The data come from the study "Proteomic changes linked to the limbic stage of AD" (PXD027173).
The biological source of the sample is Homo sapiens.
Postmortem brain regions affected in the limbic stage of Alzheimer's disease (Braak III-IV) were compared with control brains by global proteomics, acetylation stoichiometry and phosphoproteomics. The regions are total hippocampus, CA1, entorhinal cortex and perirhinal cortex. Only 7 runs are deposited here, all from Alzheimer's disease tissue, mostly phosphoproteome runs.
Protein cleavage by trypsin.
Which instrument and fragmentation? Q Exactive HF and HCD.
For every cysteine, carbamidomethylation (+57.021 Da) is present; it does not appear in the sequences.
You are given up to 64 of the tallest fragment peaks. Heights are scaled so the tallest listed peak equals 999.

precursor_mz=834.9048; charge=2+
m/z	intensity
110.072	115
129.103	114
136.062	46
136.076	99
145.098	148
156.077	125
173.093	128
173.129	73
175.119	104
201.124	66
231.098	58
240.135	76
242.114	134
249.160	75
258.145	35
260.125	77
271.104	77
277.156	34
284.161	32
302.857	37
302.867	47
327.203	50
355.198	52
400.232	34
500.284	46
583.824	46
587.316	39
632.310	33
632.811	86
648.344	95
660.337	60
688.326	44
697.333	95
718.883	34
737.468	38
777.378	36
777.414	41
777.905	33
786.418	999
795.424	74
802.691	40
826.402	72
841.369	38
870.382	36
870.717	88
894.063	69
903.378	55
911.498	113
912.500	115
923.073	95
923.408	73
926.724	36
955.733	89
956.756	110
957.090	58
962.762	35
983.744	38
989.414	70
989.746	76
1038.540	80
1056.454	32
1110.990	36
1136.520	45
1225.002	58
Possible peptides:
- YIEKGS(ph)PLNSPLDR: 0.90
Mods: phosphorylation on S6
Theoretical neutral mass: 1667.7920 Da
Mass error: +1.8 ppm
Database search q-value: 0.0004
Protein: Protein phosphatase 1 regulatory subunit 29 (ELFN2, Q5R3F8)
Location: 663-676
Organism: Homo sapiens
Order not shown by the fragments: Y1-I2, K4-S6, P7-N9, P11-D13
Peak labels: {"136.076": "imm Y", "175.119": "y1", "249.160": "a2", "277.156": "b2", "500.284": "y4", "587.316": "y5", "632.310": "y11++", "660.337": "b6-H3PO4", "911.498": "y8", "912.500": "y8 iso1"}